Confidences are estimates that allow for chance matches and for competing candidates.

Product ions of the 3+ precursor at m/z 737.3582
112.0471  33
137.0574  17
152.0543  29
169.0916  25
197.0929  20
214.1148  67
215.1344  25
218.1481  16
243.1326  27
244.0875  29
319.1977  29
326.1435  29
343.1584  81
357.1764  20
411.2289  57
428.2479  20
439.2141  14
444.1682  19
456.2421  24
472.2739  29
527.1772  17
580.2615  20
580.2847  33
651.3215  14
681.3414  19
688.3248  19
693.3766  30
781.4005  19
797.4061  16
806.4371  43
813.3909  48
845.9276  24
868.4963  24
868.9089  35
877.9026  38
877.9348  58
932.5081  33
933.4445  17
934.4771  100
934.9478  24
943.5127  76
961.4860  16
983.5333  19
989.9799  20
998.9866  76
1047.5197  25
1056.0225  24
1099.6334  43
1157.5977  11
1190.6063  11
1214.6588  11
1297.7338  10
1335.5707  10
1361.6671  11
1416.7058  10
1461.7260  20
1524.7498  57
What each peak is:
| m/z | ion |
|---|---|
| 218.15 | y2 +AK |
| 319.20 | y3 +T |
| 580.28 | y5 +C[Carbamidomethyl]T |
| 806.44 | y7 +LI |
| 943.51 | y8 +H |
| 1361.67 | y12 |
| 681.34 | y12^2 |
| 813.39 | y14^2 +TY |
| 877.90 | y15^2 +E |
| 998.99 | y17^2 +EI |
| 214.11 | b2 +VN |
| 343.16 | b3 +E |
| 456.24 | b4 +I |
| 868.91 | y15-H2O^2 |
| 989.98 | y17-H2O^2 |
| 197.09 | b2-NH3 |
| 439.21 | b4-NH3 |
| 428.25 | a4 |
| 357.18 | internal NEI |
| 527.18 | internal TYM[Oxidation]D |
Ranked matches: {"VNEIETYM[Oxidation]DGVHLIC[Carbamidomethyl]TTAK": "99%"}
Mods: oxidation on M8 and carbamidomethylation on C15
Theoretical neutral mass: 2209.0395 Da
Precursor error: +6.0 ppm
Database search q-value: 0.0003
Protein: PTS system galactitol-specific EIIB component (gatB, P37188)
Position in protein: 41-59
Measured neutral mass: 2209.053 Da
Order not fixed by the main ion series: V1-N2, T6-Y7, M8-V11, C15-T16, A18-K19

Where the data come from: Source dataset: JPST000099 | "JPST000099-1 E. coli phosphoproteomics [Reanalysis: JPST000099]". The sample analysed here came from Escherichia coli. The sample: extract: phosphopeptide enrichment. The proteins underwent trypsin digestion. The data come from TripleTOF 5600.